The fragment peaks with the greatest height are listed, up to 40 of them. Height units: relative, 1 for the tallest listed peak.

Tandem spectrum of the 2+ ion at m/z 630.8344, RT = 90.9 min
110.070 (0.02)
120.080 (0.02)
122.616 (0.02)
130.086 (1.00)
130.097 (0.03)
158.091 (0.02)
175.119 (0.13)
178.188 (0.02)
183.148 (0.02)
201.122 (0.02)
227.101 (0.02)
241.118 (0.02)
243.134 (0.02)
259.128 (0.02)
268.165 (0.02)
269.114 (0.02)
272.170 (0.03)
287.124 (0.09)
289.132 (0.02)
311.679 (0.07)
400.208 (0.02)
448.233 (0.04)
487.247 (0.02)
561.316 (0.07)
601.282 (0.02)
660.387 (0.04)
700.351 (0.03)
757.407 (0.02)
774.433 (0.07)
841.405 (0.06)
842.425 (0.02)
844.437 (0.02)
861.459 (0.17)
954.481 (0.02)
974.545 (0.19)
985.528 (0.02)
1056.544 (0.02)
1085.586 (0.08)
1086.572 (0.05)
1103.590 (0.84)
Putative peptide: [+28.0313]-EELSNVLAAMR (probable, 90%)
Molecular formula: C53H93N15O18S
Error: -0.1 ppm
Intensity explained: 86%
Backbone bonds with an ion: 8 of 10
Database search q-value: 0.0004
Source protein: Large ribosomal subunit protein eL36 (Rpl36, P47964)
Location: 88-98
Organism: Mus musculus
Observed mass: 1259.654 Da
Residues whose order the peaks leave open: A8-M10
Labelled peaks: 130.086: a1; 1103.590: y10; 974.545: y9; 861.459: y8; 175.119: y1; 287.124: b2; 1085.586: y10-H2O; 561.316: y5; 774.433: y7; 448.233: y4; 660.387: y6; 700.351: b6; 158.091: y1-NH3; 400.208: b3; 289.132: y2-NH3; 259.128: a2; 201.122: internal LS; 601.282: b5; 844.437: y8-NH3; 269.114: b2-H2O; 757.407: y7-NH3; 243.134: internal EL

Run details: This sample is of Mus musculus origin. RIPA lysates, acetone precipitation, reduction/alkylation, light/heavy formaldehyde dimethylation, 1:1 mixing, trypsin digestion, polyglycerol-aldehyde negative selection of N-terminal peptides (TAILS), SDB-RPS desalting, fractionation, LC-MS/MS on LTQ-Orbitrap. The sample: strain: C57BL/6; material: primary cortical neurons (embryonic, 7 days in vitro); medium: neurobasal medium with B27; extract: N-terminal peptide enrichment (TAILS); fraction: fraction 2. Protease used: trypsin. Instrument: LTQ Orbitrap; fragmentation: HCD.